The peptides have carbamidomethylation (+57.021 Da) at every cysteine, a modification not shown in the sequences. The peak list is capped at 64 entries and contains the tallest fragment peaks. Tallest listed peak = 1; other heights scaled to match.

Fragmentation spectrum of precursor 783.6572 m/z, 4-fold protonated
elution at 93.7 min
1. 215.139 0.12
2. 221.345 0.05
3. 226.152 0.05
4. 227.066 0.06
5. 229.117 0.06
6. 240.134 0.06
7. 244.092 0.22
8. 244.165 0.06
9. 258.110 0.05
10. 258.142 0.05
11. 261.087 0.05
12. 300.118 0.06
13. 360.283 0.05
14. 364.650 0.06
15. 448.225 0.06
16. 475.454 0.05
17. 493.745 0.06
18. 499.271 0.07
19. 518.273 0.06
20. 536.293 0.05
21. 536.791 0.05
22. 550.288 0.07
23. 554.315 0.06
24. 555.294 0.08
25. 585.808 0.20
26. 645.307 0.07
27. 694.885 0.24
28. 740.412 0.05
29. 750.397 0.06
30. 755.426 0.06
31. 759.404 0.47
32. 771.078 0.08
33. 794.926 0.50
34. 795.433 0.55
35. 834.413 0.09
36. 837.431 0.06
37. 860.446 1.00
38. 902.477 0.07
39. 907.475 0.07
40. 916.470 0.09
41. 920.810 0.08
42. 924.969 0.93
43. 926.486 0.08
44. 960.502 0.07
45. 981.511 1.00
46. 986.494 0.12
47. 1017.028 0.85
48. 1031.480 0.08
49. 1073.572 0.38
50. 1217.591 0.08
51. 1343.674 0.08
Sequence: DQKKTQEQLALEMAELTARISQLEMAR
Confidence in the match: 0.90
Next best: none found
Modifications: none
Calculated mass: 3130.6115 Da
Error: -3.8 ppm
Backbone bonds with an ion: 11 of 26
Protein match: Moesin (MSN, P26038)
Protein positions: 409-435
Measured neutral mass: 3130.600 Da
Order not shown by the fragments: D1-Q2, K4-Q8, L16-I20, S21-R27
What each peak is:
215.139 internal LT
227.066 b2-NH3
244.092 b2
258.110 internal QE
493.745 b8 2+
550.288 b9 2+
585.808 b10 2+
694.885 y12 2+
750.397 y13-H2O 2+
759.404 y13 2+
794.926 y14 2+
795.433 y14 2+ 13C
834.413 y7
860.446 y15 2+
920.810 y24 3+
924.969 y16 2+
981.511 y17 2+
986.494 b8
1017.028 y18 2+
1073.572 y19 2+

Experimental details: organism=Homo sapiens. Conditions of this sample: clinical group: rheumatoid arthritis; material: CD14+ monocytes; method: LC-MS/MS Q Exactive. Proteins were subjected to digestion with trypsin. Fragmentation = HCD.